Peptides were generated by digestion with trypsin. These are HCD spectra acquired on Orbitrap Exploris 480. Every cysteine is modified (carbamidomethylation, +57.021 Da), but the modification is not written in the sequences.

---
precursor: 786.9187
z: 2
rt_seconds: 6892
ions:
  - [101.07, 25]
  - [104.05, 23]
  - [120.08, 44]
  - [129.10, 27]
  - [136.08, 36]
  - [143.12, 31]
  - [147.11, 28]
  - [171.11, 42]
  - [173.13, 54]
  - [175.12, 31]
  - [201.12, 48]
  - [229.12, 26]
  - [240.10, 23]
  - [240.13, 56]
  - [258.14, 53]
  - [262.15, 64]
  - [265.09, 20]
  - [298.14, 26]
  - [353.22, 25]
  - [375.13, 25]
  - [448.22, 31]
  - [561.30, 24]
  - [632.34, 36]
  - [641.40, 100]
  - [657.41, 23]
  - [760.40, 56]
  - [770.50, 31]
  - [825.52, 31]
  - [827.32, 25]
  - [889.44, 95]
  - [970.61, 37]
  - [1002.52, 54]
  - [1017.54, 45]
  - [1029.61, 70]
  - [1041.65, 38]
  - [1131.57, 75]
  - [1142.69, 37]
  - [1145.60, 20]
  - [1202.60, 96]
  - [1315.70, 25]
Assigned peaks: y1 +R at 175.12, y2 +S at 262.15, y4 +AD at 448.22, y5 +L at 561.30, y6 +A at 632.34, y7 +Q at 760.40, y8 +E at 889.44, y9 +L at 1002.52, y10 +E at 1131.57, y11 +A at 1202.60, b2 +VA at 171.11, b3 +S at 258.14, b3-H2O at 240.13, b4-H2O at 353.22, a2 at 143.12, int. SI-CO at 173.13, int. SI at 201.12, imm. Q at 101.07
Possible peptides:
* VASIAELEQALADSR - possible, 50%
* VASIAELEQAIADSR - possible, 50%
Measured neutral mass: 1571.823 Da